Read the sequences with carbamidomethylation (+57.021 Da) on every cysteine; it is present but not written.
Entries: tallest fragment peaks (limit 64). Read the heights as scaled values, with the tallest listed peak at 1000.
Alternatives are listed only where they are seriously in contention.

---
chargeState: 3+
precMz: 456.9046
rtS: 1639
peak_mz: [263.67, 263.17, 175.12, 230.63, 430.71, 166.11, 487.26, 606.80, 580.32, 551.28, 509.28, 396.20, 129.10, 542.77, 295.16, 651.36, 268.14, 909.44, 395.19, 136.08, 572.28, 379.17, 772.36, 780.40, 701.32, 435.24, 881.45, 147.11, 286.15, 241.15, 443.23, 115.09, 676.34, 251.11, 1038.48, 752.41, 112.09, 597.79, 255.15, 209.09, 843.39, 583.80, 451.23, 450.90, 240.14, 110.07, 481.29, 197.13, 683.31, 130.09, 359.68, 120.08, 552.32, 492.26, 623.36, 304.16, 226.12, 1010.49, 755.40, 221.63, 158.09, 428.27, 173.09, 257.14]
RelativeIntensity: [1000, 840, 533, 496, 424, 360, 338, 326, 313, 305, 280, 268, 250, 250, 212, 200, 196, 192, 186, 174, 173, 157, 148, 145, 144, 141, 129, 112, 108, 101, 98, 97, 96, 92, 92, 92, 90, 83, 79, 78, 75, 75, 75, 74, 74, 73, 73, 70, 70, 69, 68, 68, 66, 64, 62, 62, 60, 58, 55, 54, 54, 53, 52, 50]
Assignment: [Gln->pyro-Glu]-QRQLAAEEERR (confidence 0.99)
Mods: cyclisation to pyroglutamate on the N-terminus
Molecular formula: C55H93N21O20
Calculated monoisotopic mass: 1367.6906 Da
Peaks accounted for:
- 112.09: imm R-NH3
- 158.09: y1-NH3
- 166.11: y2++
- 175.12: y1
- 221.63: y3-H2O++
- 230.63: y3++
- 240.14: a2
- 251.11: b2-NH3
- 255.15: b4++
- 268.14: b2
- 286.15: y4-H2O++
- 295.16: y4++
- 359.68: y5++
- 379.17: b3-NH3
- 395.19: y6++
- 396.20: b3
- 430.71: y7++
- 443.23: y3-NH3
- 450.90: p-H2O+++
- 451.23: p-NH3+++
- 481.29: a4
- 487.26: y8++
- 492.26: b4-NH3
- 509.28: b4
- 542.77: y9-NH3++
- 551.28: y9++
- 552.32: a5
- 572.28: y4-NH3
- 580.32: b5
- 597.79: b10++
- 623.36: a6
- 651.36: b6
- 701.32: y5-NH3
- 752.41: a7
- 772.36: y6-NH3
- 780.40: b7
- 843.39: y7-NH3
- 881.45: a8
- 909.44: b8
- 1010.49: a9
- 1038.48: b9

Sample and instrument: Organism(s): Homo sapiens. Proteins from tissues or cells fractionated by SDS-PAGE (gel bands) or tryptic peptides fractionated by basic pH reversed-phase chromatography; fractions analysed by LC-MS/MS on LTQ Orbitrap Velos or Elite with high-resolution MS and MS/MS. Sample conditions: clinical group: histologically normal; time: adult; material: frontal cortex; extract: basic reversed-phase peptide fractionation; method: basic reversed-phase fractionation, LTQ Orbitrap Elite; fraction: 02. The proteins were cleaved with trypsin. Method used for fragmentation: HCD.